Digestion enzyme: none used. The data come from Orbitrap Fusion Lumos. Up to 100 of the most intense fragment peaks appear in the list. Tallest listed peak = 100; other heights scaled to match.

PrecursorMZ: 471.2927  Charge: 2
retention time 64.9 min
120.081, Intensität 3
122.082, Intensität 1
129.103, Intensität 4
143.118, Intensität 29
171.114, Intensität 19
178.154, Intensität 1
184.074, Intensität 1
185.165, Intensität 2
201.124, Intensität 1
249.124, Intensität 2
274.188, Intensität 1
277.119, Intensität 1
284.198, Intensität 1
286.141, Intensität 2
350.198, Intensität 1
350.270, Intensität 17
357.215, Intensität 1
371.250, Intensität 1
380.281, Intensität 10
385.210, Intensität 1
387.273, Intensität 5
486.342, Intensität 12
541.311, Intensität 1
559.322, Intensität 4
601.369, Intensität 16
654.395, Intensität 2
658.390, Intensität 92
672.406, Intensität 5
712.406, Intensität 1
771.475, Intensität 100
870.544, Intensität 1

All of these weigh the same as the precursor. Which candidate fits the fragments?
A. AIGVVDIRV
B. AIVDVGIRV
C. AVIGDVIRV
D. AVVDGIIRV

AVIGDVIRV, candidate C. b and y ions matched to peaks: 4 for A, 5 for B, 9 for C and 7 for D.

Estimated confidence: 99%
Peak labels:
143.12	a2
171.11	b2
274.19	y2
284.20	b3
286.14	internal IGD
385.21	internal VIGD
387.27	y3
486.34	y4
601.37	y5
658.39	y6
771.48	y7
870.54	y8